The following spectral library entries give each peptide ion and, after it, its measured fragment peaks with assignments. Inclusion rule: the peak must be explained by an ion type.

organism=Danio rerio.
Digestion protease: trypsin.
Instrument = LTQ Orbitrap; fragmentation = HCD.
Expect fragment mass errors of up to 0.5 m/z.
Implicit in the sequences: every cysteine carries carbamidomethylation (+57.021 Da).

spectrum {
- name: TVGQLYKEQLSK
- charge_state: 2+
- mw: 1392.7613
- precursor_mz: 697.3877
"129.0","59" (y(1)-H2O)
"173.0","100" (a(2))
"201.0","37" (b(2))
"216.1","10" (y(2)-H2O)
"234.1","20" (y(2))
"347.2","10" (y(3))
"386.1","9" (b(4))
"471.1","6" (a(5))
"505.1","7" (y(8)++)
"587.2","9" (y(5)-NH3)
"597.6","12" (y(10)++)
"604.3","7" (y(5))
"715.4","5" (y(6)-NH3)
"732.6","16" (y(6))
"733.5","6" (y(6) M+1)
"895.6","27" (y(7))
"901.4","7" (b(8)-H2O)
"1008.6","18" (y(8))
"1030.4","8" (b(9)-NH3)
"1047.6","5" (b(9))
"1119.5","14" (y(9)-NH3)
"1193.6","13" (y(10))
}
Probability correct: 0.99

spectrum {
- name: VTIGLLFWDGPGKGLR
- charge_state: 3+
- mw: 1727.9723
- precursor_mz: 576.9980
"159.1","22" (imm(W))
"173.1","24" (a(2) or y(3)++)
"183.1","34" (b(2)-H2O)
"201.0","30" (b(2))
"400.2","14" (y(8)++)
"530.3","16" (y(5))
"610.4","23" (y(6)-NH3)
"623.3","12" (y(11)++)
"627.5","33" (y(6))
"684.4","100" (y(7))
"685.5","25" (y(7) M+1)
"716.4","8" (a(7))
"764.9","10" (y(14)++)
"799.3","71" (y(8))
"800.4","8" (y(8) M+1)
"985.6","60" (y(9))
"986.5","42" (y(9) M+1)
"1132.6","37" (y(10))
"1133.7","11" (y(10) M+1)
"1227.7","7" (y(11)-H2O)
"1245.5","4" (y(11))
"1415.8","5" (y(13))
}
Probability correct: 0.99